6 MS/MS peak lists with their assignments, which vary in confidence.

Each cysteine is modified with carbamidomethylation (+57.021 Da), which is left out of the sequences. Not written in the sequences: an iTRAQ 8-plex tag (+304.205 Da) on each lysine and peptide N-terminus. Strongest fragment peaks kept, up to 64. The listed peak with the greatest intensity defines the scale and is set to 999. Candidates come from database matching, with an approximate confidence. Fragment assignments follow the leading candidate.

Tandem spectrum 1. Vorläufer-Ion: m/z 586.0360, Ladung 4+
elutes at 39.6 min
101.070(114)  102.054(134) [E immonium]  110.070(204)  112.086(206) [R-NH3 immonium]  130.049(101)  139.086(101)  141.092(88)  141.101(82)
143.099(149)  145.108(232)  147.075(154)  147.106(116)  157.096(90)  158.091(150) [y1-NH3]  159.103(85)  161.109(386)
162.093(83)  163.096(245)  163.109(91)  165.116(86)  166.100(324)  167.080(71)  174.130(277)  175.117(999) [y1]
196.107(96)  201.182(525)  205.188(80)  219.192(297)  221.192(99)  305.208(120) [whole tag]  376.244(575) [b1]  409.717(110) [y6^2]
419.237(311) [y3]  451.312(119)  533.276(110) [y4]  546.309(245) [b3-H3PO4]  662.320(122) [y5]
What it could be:
1. ATS[+79.9663]PDRPGELDRENPFR (80%)
2. AT[+79.9663]SPDRPGELDRENPFR (10%)

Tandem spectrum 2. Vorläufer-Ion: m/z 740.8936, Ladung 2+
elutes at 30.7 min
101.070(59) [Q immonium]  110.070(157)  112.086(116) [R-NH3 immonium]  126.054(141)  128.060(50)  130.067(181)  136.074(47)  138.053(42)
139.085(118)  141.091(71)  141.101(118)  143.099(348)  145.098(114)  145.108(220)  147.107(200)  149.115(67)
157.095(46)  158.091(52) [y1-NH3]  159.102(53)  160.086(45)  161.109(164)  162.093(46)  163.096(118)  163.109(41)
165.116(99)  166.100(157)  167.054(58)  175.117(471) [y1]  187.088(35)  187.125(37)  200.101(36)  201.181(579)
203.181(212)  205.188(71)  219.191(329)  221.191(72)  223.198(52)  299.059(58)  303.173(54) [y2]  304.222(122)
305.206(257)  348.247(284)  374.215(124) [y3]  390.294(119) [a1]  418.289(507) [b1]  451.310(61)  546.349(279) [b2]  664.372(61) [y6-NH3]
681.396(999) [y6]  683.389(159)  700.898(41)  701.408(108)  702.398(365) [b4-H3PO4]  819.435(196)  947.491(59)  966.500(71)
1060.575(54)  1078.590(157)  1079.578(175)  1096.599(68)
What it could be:
1. LQSS[+79.9663]PPIAQR (85%)
2. LQS[+79.9663]SPPIAQR (15%)

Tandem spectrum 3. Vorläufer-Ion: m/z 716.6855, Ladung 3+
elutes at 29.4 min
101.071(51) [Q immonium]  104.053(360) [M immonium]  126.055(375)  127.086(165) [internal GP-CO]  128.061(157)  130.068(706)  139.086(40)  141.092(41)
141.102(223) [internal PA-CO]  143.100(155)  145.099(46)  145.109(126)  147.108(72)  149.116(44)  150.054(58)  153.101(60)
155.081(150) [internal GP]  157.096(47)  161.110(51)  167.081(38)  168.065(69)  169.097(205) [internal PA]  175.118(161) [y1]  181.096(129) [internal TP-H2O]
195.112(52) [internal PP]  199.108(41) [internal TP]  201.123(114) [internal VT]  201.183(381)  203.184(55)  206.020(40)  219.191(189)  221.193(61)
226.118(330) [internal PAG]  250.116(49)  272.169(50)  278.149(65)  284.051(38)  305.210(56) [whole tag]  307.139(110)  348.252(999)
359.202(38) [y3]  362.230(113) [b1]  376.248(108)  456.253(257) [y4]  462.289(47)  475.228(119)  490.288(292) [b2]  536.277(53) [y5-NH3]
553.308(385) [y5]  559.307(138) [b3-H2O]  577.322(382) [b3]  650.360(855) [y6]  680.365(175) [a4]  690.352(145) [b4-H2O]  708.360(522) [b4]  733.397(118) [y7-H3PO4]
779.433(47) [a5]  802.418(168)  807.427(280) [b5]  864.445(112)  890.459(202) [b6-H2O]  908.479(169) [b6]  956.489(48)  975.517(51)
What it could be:
1. GQSMVTPAGPST[+79.9663]PPPPSR (90%)
2. GQSMVTPAGPS[+79.9663]TPPPPSR (10%)

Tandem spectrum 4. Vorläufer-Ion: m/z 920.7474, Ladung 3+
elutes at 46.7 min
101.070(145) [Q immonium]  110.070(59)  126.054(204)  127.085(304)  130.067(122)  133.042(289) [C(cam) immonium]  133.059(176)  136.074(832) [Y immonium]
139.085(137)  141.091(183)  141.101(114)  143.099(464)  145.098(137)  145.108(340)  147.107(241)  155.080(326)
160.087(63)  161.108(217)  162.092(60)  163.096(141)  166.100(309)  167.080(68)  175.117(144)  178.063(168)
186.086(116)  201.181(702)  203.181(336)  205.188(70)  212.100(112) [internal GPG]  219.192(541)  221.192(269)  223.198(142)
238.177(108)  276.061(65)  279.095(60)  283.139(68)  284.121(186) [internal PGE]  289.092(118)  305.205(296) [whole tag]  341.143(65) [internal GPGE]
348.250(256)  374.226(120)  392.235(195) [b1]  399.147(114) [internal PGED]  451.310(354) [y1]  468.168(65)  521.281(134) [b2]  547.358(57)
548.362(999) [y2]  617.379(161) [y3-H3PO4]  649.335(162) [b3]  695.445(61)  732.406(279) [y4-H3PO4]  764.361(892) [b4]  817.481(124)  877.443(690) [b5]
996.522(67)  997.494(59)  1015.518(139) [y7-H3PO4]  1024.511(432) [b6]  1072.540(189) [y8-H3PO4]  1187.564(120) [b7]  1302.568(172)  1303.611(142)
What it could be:
1. SEQDLFYDCQGPGEDS[+79.9663]PK (99%)

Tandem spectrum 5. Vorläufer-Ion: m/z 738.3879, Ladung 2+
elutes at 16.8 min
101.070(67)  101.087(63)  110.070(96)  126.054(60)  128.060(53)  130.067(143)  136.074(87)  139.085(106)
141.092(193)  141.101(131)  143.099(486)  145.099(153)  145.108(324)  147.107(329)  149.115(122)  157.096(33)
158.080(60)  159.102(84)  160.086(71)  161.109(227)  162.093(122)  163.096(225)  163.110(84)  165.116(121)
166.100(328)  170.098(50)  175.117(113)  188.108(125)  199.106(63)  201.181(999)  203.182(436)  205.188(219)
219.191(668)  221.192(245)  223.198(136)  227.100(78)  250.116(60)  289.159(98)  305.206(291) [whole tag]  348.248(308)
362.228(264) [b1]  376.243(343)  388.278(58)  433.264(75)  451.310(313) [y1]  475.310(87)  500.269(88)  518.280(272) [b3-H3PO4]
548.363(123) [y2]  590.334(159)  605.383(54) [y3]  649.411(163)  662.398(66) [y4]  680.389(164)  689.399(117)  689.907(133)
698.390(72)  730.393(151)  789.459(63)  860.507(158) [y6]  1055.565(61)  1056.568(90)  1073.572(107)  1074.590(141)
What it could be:
1. GSS[+79.9663]PTGGPK (80%)
2. GS[+79.9663]SPTGGPK (10%)

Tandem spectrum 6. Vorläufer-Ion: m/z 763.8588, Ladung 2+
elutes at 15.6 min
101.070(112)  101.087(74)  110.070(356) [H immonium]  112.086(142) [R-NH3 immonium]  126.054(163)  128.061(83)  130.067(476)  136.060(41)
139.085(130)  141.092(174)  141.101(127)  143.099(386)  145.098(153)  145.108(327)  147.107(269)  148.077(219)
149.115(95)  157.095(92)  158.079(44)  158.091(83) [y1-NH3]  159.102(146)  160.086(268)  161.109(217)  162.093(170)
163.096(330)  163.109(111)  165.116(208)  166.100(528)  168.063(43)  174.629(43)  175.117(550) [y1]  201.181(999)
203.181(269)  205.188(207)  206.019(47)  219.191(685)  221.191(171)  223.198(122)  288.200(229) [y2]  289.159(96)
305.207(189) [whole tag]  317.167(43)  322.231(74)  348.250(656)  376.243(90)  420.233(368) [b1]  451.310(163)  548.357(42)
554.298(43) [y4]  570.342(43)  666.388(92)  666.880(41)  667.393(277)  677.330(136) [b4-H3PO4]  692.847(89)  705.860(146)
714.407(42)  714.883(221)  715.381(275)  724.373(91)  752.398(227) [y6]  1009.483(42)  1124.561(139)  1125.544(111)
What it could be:
1. DSTS[+79.9663]PTHELR (45%)
2. DS[+79.9663]TSPTHELR (35%)
3. DST[+79.9663]SPTHELR (15%)

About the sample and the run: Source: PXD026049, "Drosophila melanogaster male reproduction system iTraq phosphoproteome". The sample derives from Drosophila melanogaster. Male reproductive systems (testis, accessory gland, ejaculatory duct and bulb) dissected; proteins extracted, digested, iTRAQ-labelled, phosphopeptides enriched with TiO2; LC-MS/MS on Q Exactive HF. Sample details: material: male reproductive system (testis, accessory gland, ejaculatory duct, ejaculatory bulb); extract: TiO2 phosphopeptide enrichment; mixed conditions: Wolbachia wMel-infected and uninfected males, 3 replicates each. Digestion protease: trypsin. Instrument: Q Exactive HF, HCD.